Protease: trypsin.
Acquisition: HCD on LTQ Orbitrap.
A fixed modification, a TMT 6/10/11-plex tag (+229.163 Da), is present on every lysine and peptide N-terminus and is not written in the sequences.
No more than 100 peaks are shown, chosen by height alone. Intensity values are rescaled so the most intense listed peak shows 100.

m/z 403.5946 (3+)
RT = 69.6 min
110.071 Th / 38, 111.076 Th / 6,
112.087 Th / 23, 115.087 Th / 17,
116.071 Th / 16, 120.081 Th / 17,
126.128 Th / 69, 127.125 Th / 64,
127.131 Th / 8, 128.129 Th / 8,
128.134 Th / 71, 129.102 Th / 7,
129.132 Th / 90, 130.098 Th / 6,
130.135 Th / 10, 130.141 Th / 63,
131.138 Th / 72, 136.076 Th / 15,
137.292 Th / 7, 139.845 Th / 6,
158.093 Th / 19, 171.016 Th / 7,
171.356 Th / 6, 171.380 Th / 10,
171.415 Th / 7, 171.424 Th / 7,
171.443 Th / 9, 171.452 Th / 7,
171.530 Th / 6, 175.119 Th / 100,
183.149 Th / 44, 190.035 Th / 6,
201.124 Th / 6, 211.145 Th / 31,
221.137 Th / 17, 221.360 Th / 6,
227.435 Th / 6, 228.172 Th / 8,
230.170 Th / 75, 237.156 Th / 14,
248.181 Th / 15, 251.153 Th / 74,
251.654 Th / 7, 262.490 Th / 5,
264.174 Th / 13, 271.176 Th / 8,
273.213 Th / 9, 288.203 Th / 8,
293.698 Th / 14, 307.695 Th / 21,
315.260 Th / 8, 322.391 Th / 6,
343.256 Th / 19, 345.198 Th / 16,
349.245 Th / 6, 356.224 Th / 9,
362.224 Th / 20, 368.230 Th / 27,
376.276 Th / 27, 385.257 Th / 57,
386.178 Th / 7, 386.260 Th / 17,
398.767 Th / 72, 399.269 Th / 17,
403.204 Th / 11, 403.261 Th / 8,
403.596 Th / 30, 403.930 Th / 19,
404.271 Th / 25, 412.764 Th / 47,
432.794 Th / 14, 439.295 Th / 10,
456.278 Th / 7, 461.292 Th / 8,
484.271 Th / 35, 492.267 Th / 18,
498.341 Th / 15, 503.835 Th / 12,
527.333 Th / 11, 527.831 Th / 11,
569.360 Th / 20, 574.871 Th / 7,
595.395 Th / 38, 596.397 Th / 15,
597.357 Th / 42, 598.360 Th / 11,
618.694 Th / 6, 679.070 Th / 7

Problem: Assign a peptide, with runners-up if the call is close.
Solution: DRLPLPLR (confident)

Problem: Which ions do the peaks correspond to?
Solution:
  175.119 y1
  288.203 y2
  385.257 y3
  498.341 y4
  595.395 y5
  432.794 y7++
  345.198 b1
  251.153 b2++
  307.695 b3++
  356.224 b4++
  412.764 b5++
  461.292 b6++
  158.093 y1-NH3
  271.176 y2-NH3
  368.230 y3-NH3
  484.271 b2-NH3
  597.357 b3-NH3
  403.596 p+++
  183.149 internal LP-CO
  211.145 internal LP
  112.087 imm R-NH3
  230.170 whole tag
  126.128 reporter
  127.125 reporter
  127.131 reporter
  128.129 reporter
  128.134 reporter
  129.132 reporter
  130.135 reporter
  130.141 reporter
  131.138 reporter
  251.654 b2++ 13C
  386.260 y3 13C
  403.930 p+++ 13C
  596.397 y5 13C
  598.360 b3-NH3 13C

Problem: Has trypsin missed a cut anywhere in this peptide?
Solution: 1: after R2.

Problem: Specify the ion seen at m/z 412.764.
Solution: m/z 412.764 is b5++: the first 5 residues (DRLPL), charge 2+.

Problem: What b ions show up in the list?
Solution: b1, b2, b3, b4, b5 and b6.

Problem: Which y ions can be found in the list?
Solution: y1, y2, y3, y4, y5 and y7.